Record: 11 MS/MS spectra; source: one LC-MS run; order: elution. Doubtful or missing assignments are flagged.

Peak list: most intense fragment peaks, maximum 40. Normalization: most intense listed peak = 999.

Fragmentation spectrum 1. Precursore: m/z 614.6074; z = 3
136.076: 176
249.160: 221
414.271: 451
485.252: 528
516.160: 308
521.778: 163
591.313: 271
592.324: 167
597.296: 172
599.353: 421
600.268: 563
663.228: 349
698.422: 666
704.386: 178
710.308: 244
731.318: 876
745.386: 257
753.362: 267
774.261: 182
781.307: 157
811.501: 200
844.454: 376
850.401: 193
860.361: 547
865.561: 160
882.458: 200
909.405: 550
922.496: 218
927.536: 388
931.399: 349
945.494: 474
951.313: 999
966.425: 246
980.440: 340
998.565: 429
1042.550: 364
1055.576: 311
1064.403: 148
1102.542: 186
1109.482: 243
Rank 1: AGAPTHSATDAEMDFYR isolated at M+2 (prob. 0.90)
Modified residues: none; Calculated monoisotopic mass: 1838.7894 Da
Peaks accounted for:
* 136.076 = Imm-Y
* 485.252 = y3
* 600.268 = y4
* 731.318 = y5
* 860.361 = y6
* 909.405 = b10
* 931.399 = y7
* 980.440 = b11
* 1109.482 = b12

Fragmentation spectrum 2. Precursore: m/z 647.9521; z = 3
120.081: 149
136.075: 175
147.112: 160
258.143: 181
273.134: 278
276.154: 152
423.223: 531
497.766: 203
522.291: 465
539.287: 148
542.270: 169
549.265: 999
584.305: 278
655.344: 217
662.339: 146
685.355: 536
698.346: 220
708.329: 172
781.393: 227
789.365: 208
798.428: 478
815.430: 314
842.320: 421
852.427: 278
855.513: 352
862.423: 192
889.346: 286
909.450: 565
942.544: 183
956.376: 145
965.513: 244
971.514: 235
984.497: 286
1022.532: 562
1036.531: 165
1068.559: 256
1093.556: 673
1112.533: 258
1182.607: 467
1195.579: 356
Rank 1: NWDEHM[Oxidation]QGELYVFEK isolated at M+1 (prob. 0.65); N[Deamidated]WDEHM[Oxidation]QGELYVFEK (prob. 0.20); NW[Oxidation]DEHMQGELYVFEK isolated at M+1 (prob. 0.10)
Peaks accounted for under the best match:
* 120.081 = Imm-F
* 136.075 = Imm-Y
* 147.112 = y1
* 258.143 = y2-H2O
* 273.134 = a2
* 276.154 = y2
* 423.223 = y3
* 522.291 = y4
* 685.355 = y5
* 798.428 = y6
* 889.346 = b14-NH3^2
* 984.497 = y8

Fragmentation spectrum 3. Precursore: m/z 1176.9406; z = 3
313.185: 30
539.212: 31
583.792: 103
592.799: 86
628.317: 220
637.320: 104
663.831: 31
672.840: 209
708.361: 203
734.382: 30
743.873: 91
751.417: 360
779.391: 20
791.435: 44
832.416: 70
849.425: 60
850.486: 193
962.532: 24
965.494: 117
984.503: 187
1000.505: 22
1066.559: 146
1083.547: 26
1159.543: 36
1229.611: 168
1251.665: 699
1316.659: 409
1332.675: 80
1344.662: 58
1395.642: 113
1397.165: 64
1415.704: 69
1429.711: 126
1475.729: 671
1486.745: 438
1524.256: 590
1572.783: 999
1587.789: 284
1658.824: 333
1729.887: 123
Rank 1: AAVAAPPPPSPASTPATTAAAAATGLSYTDVPHTQIR isolated at M+1 (prob. 0.90)
Modified residues: none; Calculated monoisotopic mass: 3526.8056 Da
Peaks accounted for:
* 313.185 = b4
* 734.382 = y6-NH3
* 743.873 = y13^2
* 751.417 = y6
* 850.486 = y7
* 965.494 = y8
* 1066.559 = y9
* 1229.611 = y10
* 1316.659 = y11
* 1429.711 = y12
* 1475.729 = y30^2
* 1486.745 = y13
* 1524.256 = y31^2
* 1572.783 = y32^2
* 1587.789 = y14
* 1658.824 = y15
* 1729.887 = y16

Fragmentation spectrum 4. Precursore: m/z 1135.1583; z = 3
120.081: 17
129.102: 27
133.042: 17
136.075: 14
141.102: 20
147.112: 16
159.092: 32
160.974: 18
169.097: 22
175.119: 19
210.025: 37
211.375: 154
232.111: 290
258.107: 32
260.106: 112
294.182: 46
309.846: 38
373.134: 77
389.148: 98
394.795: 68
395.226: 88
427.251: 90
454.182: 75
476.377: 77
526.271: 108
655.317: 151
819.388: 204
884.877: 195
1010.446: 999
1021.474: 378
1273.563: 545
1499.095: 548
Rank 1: C[Carbamidomethyl]VEDEQVFQQEGWHYELNTPEEEMTFK isolated at M+1 (prob. 0.75); C[Carbamidomethyl]VEDEQVFQQEGWHYELN[Deamidated]TPEEEMTFK (prob. 0.10); anything else (prob. 0.15)
A deamidated peptide is hard to tell from a heavier isotope of the unmodified one.
Peaks accounted for under the best match:
* 120.081 = Imm-F
* 129.102 = y1-H2O
* 133.042 = a1
* 136.075 = Imm-Y
* 147.112 = y1
* 159.092 = Imm-W
* 232.111 = a2
* 258.107 = internal EQ
* 260.106 = b2
* 294.182 = y2
* 373.134 = internal DEQ
* 389.148 = b3
* 395.226 = y3
* 526.271 = y4
* 655.317 = y5
* 1010.446 = y8

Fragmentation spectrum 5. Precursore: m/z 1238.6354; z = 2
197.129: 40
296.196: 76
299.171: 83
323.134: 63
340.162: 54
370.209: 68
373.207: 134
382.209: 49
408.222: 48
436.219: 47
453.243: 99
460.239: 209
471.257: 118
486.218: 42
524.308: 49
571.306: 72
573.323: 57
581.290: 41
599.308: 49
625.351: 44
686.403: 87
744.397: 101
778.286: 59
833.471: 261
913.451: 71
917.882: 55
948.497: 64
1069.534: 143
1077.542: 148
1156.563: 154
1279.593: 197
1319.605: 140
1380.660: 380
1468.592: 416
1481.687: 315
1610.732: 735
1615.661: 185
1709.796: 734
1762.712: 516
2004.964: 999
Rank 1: LANATPVVVETTSDEDFLLSPEK isolated at M+1 (prob. 0.99)
Modified residues: none; Calculated monoisotopic mass: 2474.2428 Da
Peaks accounted for:
* 197.129 = internal PV
* 296.196 = internal PVV
* 299.171 = b3
* 370.209 = b4
* 373.207 = y3
* 453.243 = b5-H2O
* 460.239 = y4
* 471.257 = b5
* 524.308 = internal PVVVE
* 573.323 = y5
* 625.351 = internal PVVVET
* 686.403 = y6
* 833.471 = y7
* 948.497 = y8
* 1077.542 = y9
* 1279.593 = y11
* 1380.660 = y12
* 1481.687 = y13
* 1610.732 = y14
* 1709.796 = y15
* 2004.964 = y18

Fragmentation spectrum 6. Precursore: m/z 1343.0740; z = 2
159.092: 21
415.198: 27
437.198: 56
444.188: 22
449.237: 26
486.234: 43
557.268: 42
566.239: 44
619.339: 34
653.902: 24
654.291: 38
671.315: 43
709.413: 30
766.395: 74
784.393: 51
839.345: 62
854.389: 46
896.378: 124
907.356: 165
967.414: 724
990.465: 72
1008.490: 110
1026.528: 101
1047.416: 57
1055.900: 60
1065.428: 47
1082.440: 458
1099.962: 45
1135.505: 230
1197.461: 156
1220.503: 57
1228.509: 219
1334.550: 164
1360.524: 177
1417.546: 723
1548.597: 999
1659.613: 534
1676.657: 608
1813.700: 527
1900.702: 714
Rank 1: LDWAANLSHQMGYDDAGC[Carbamidomethyl]IEMMR isolated at M+1 (prob. 0.99)
Modified residues: carbamidomethylation on C18; Calculated monoisotopic mass: 2683.1287 Da
Peaks accounted for:
* 159.092 = Imm-W
* 415.198 = b3
* 437.198 = y3
* 444.188 = internal DWAA
* 486.234 = b4
* 557.268 = b5
* 566.239 = y4
* 654.291 = b6-NH3
* 671.315 = b6
* 766.395 = b7-H2O
* 784.393 = b7
* 839.345 = y6
* 854.389 = b8-NH3
* 896.378 = y7
* 907.356 = y15^2
* 967.414 = y8
* 990.465 = b9-H2O
* 1008.490 = b9
* 1065.428 = y9-NH3
* 1082.440 = y9
* 1099.962 = y19^2
* 1197.461 = y10
* 1228.509 = y21^2
* 1360.524 = y11
* 1417.546 = y12
* 1548.597 = y13
* 1659.613 = y14-NH3
* 1676.657 = y14
* 1813.700 = y15

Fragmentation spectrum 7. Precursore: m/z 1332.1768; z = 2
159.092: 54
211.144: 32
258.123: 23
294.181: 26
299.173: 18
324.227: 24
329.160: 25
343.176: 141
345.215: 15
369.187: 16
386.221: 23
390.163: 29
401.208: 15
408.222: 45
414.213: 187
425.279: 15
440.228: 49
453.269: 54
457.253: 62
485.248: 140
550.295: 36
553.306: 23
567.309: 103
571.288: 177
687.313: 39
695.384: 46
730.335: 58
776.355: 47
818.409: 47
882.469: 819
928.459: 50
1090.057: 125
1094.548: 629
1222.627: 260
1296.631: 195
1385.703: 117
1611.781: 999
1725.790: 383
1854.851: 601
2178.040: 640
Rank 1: GVWAAPLIEN[Deamidated]PEYKPDPTIYNFK (prob. 0.70); GVWAAPLIENPEYKPDPTIYNFK isolated at M+1 (prob. 0.20)
A deamidated peptide is hard to tell from a heavier isotope of the unmodified one.
Peaks accounted for under the best match:
* 159.092 = Imm-W
* 211.144 = internal PL
* 258.123 = internal WA
* 294.181 = y2
* 324.227 = internal PLI
* 329.160 = internal WAA
* 343.176 = b3
* 390.163 = internal PEY
* 408.222 = y3
* 414.213 = b4
* 453.269 = internal PLIE
* 457.253 = a5
* 485.248 = b5
* 571.288 = y4
* 695.384 = b7
* 730.335 = internal PEYKPD
* 882.469 = y7
* 1090.057 = y18^2
* 1094.548 = y9
* 1222.627 = y10
* 1385.703 = y11
* 1611.781 = y13

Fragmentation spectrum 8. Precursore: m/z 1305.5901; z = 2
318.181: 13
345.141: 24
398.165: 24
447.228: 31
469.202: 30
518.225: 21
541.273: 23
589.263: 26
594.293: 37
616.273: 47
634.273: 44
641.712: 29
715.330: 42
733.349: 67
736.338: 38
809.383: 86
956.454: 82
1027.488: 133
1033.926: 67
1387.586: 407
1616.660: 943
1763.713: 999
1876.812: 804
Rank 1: AATGDAFVLFGGDC[Carbamidomethyl]AEAFSQFSANR isolated at M+1 (prob. 0.90)
Modified residues: carbamidomethylation on C14; Calculated monoisotopic mass: 2608.1653 Da
Peaks accounted for:
* 318.181 = internal AFV
* 398.165 = b5-H2O
* 447.228 = y4
* 469.202 = b6-H2O
* 594.293 = y5
* 616.273 = b7-H2O
* 634.273 = b7
* 715.330 = b8-H2O
* 733.349 = b8
* 809.383 = y7
* 956.454 = y8
* 1027.488 = y9
* 1387.586 = y12
* 1616.660 = y15
* 1763.713 = y16
* 1876.812 = y17

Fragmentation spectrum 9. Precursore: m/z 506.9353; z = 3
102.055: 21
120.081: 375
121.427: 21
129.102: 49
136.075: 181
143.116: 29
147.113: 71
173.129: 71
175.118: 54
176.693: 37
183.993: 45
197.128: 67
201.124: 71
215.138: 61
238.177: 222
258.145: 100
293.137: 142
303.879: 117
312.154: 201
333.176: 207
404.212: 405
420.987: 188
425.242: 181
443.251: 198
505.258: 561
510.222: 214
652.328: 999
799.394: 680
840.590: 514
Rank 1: ELSLIYFFTAGEK isolated at M+1 (prob. 0.99)
Modified residues: none; Calculated monoisotopic mass: 1516.7813 Da
Peaks accounted for:
* 102.055 = a1
* 120.081 = Imm-F
* 129.102 = y1-H2O
* 136.075 = Imm-Y
* 147.113 = y1
* 173.129 = internal LS-CO
* 201.124 = internal LS
* 215.138 = a2
* 258.145 = y2-H2O
* 312.154 = b3-H2O
* 333.176 = y3
* 404.212 = y4
* 425.242 = b4-H2O
* 443.251 = b4
* 505.258 = y5
* 652.328 = y6
* 799.394 = y7

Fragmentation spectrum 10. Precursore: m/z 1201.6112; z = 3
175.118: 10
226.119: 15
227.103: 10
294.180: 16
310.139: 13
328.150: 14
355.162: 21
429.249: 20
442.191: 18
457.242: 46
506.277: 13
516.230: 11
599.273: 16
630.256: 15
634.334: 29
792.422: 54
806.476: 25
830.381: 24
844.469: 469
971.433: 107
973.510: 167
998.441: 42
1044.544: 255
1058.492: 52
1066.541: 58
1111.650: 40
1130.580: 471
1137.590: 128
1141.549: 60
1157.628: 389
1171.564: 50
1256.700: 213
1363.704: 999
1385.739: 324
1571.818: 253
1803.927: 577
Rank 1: ISPQESGPDFIVAPPVYPETLPEAMEYVAGLKR isolated at M+2 (prob. 0.90)
Modified residues: none; Calculated monoisotopic mass: 3599.8222 Da
Peaks accounted for:
* 175.118 = y1
* 226.119 = internal PQ
* 227.103 = internal PE
* 294.180 = internal PPV
* 310.139 = internal PET-H2O
* 328.150 = internal PET
* 355.162 = internal PQE
* 442.191 = internal SPQE
* 457.242 = internal PPVY
* 806.476 = y7
* 1058.492 = b10
* 1130.580 = y20^2
* 1137.590 = y10
* 1171.564 = b11
* 1363.704 = y12
* 1803.927 = y16

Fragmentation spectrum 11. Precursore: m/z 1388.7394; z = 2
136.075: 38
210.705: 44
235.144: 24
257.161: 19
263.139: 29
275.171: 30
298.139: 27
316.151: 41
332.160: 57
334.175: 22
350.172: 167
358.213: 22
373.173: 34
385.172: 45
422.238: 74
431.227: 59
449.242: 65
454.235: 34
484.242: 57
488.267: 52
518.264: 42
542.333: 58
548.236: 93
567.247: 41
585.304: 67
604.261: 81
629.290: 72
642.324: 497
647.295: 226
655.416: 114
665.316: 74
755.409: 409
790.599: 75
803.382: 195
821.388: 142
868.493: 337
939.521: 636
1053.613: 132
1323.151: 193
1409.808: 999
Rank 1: SVYVSEVGVSSGNTPFLLALLGYFQK isolated at M+1 (prob. 0.90)
Modified residues: none; Calculated monoisotopic mass: 2774.4531 Da
Peaks accounted for:
* 136.075 = Imm-Y
* 235.144 = internal VY-CO
* 257.161 = y2-H2O
* 263.139 = internal VY
* 275.171 = y2
* 298.139 = internal VSE-H2O
* 316.151 = internal VSE
* 332.160 = b3-H2O
* 334.175 = internal LGY
* 350.172 = b3
* 358.213 = internal PFL
* 373.173 = internal SEVG
* 422.238 = y3
* 431.227 = b4-H2O
* 449.242 = b4
* 518.264 = b5-H2O
* 542.333 = internal PFLLA
* 585.304 = y4
* 642.324 = y5
* 647.295 = b6-H2O
* 655.416 = internal PFLLAL
* 665.316 = b6
* 755.409 = y6
* 803.382 = b8-H2O
* 868.493 = y7
* 939.521 = y8
* 1409.808 = y12

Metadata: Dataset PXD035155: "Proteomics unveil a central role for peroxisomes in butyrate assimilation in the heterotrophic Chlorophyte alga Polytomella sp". Species of origin: Polytomella sp. SAG 198.80. The sample: strain: SAG 198.80; material: cells; medium: HBP medium with butyrate (1 gC/L); time: exponential growth phase. The enzyme used for digestion was trypsin. Measurements were performed with Q Exactive HF as the instrument.